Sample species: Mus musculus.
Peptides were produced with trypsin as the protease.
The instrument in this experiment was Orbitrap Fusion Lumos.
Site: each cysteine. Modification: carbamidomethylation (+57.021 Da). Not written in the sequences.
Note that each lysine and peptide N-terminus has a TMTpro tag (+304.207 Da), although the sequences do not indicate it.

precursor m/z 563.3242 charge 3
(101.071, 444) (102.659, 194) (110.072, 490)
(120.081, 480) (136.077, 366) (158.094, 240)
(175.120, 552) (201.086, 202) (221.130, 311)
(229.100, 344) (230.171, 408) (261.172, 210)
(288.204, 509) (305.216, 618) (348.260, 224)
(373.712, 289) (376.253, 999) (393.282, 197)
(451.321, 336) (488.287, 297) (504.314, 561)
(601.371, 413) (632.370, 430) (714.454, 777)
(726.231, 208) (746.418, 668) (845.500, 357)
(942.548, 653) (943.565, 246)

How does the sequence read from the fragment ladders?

The precursor at m/z 563.3242, charge 3+, has a neutral mass of 1686.951 Da.

y fragments, read from the C-terminus, starting with one water and one proton (19.018):
y1 175.120: +156.102 = R
y2 288.204: +113.084 = L/I
y4 488.287: +200.083 = a gap consistent with A + E
y5 601.371: +113.084 = L/I
y6 714.454: +113.083 = L/I
y7 845.500: +131.046 = M
y8 942.548: +97.048 = P
Last y ion to whole peptide (MH+): 745.41 = residues left unassigned

We read the b series from the N-terminus, starting from a proton (1.007):
b1 376.253: +375.246 = A with the terminal +304.21
b2 504.314: +128.061 = Q
b3 632.370: +128.056 = Q
b4 746.418: +114.048 = N

These singly charged ions give only part of the sequence: AQQNPMLL[gap 200.083]LR. Any L could be I.

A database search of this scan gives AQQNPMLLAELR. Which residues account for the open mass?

200.083 = AE (calculated 200.080)
Calculated mass 1686.941 Da; observed 1686.951 Da.

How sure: near certain, 99%
Fragment annotation: 175.120 = y1, 288.204 = y2, 488.287 = y4, 601.371 = y5, 714.454 = y6, 845.500 = y7, 942.548 = y8, 376.253 = b1, 504.314 = b2, 632.370 = b3, 746.418 = b4, 158.094 = y1-NH3, 348.260 = a1, 201.086 = internal-AE, 229.100 = internal-PM, 101.071 = imm. Q, 305.216 = tag ion